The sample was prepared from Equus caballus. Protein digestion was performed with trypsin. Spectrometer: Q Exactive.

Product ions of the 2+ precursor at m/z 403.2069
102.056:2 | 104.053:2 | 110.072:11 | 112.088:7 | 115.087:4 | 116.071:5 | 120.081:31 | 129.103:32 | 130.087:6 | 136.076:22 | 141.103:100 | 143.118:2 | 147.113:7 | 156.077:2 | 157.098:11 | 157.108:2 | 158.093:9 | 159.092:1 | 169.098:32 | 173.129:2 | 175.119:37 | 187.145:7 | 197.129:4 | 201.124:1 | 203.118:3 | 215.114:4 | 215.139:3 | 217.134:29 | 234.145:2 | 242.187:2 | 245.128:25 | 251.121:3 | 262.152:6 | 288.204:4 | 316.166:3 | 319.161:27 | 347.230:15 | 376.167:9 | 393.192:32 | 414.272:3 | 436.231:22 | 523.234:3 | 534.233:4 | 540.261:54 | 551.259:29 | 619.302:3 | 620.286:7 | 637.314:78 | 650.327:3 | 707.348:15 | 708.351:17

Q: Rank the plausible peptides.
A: PAPFMSR
Assignment confidence: 0.99

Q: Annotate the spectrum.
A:
104.053,immonium M
112.088,immonium R-NH3
120.081,immonium F
141.103,a2
157.108,y1-H2O
158.093,y1-NH3
169.098,b2
175.119,y1
217.134,int. PF-CO
245.128,int. PF
262.152,y2
316.166,int. APF
319.161,y5 2+
376.167,y3-NH3
393.192,y3
523.234,y4-NH3
540.261,y4
619.302,y5-H2O
620.286,y5-NH3
637.314,y5
708.351,y6

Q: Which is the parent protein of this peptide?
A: Extracellular matrix protein 1 (ECM1, F6QYS3), residues 153 to 159.